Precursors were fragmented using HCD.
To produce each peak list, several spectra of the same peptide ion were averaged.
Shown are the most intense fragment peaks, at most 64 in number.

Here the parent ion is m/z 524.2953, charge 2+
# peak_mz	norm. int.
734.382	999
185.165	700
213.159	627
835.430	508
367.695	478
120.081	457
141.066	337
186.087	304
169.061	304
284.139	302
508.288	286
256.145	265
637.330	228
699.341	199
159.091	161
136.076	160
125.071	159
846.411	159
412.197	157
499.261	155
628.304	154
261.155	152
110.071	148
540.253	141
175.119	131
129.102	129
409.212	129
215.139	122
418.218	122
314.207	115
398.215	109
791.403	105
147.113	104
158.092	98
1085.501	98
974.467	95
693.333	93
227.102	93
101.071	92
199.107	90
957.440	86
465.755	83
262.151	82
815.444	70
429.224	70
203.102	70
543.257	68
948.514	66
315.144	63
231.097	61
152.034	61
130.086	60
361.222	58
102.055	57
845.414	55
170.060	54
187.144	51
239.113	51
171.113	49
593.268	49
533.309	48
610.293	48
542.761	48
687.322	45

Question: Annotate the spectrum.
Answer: {"175.12": "y1", "262.15": "y2", "361.22": "y3", "508.29": "y4", "637.33": "y5", "734.38": "y6", "367.70": "y6(2+)", "835.43": "y7", "418.22": "y7(2+)", "948.51": "y8", "213.16": "b2", "314.21": "b3", "158.09": "y1-17", "409.21": "y7-18(2+)", "465.76": "y8-18(2+)", "185.17": "a2", "171.11": "int TP-28", "187.14": "int LT-28", "199.11": "int TP", "215.14": "int LT", "227.10": "int PE", "102.06": "imm E", "120.08": "imm F"}

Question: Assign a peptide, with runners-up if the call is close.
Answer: VLTPEFVSR (0.99)